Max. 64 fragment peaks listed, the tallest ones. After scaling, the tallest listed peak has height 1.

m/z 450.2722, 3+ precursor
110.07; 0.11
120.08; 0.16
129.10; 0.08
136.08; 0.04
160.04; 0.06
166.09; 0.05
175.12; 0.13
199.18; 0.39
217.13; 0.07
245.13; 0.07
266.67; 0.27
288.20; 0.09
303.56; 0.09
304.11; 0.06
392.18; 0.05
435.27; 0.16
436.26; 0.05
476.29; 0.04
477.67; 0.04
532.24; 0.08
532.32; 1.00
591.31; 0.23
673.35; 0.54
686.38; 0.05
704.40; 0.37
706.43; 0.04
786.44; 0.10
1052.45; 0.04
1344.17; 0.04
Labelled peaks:
m/z 175.12: y1 +R
m/z 288.20: y2 +I
m/z 435.27: y3 +F
m/z 532.32: y4 +P
m/z 266.67: y4^2
m/z 476.29: b4
m/z 591.31: b5 +D
m/z 704.40: b6 +L
m/z 686.38: b6-H2O
m/z 217.13: internal PF-CO
m/z 245.13: internal PF
m/z 392.18: internal YLD
m/z 120.08: immonium F
m/z 136.08: immonium Y
Top candidate: KAYLDLLPFIR, 99%
Mods: none
Formula: C66H105N15O15
Calculated mass: 1347.7915 Da
Error: +2.5 ppm
Backbone bonds with an ion: 7 of 10
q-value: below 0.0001
Observed mass: 1347.795 Da
Order taken from the database: K1-L4

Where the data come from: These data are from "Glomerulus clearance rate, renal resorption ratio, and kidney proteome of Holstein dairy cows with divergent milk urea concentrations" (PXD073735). The sample originates from Bos taurus. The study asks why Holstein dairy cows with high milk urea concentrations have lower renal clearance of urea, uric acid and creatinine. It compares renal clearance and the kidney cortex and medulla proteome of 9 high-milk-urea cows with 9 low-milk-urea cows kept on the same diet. Sample conditions: strain: German Holstein; material: kidney cortex and medulla; medium: total mixed ration, 15% crude protein. Digestion protease: trypsin. The spectra were recorded on Q Exactive HF.